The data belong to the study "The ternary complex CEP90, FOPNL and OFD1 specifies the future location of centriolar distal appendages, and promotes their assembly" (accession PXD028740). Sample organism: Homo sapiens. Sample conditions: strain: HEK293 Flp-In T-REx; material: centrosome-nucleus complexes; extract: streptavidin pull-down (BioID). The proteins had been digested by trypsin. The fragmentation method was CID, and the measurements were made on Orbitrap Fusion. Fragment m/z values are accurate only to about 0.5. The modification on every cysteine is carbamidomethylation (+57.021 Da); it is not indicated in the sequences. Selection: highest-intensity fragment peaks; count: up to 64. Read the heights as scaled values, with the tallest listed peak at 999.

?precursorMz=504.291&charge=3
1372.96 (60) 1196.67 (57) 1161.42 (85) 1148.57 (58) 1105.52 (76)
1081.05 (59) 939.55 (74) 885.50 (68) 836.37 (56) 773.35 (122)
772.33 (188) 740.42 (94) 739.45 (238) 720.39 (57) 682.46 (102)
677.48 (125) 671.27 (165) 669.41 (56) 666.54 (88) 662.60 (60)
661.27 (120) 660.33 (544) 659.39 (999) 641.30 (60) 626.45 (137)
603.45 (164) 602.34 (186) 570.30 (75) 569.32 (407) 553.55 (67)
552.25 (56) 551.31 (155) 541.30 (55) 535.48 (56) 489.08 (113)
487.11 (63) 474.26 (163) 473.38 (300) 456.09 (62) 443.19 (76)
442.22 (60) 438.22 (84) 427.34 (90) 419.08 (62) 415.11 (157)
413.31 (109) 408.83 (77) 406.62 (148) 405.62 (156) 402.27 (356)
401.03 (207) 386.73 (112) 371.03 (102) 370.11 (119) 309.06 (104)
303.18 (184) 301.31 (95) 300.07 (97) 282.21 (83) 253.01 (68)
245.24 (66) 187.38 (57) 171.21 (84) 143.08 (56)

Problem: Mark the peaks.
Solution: 303.18 y3; 402.27 y4; 473.38 y5; 602.34 y6; 659.39 y7; 772.33 y8; 386.73 y8^2; 885.50 y9; 443.19 y9^2; 671.27 y14^2; 171.21 b2; 626.45 b7; 739.45 b8; 370.11 b8^2; 641.30 y7-18; 939.55 y10-17; 143.08 a2; 660.33 y7 13C; 740.42 b8 13C; 773.35 y8 13C

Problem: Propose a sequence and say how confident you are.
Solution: VAPSLSALIGEAVGAR, probability 98%

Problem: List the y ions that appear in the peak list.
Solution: y3, y4, y5, y6, y7, y8, y9 and y14.

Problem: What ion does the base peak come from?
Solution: You are looking at y7 at m/z 659.39, which corresponds to the last 7 residues (GEAVGAR), charge 1+.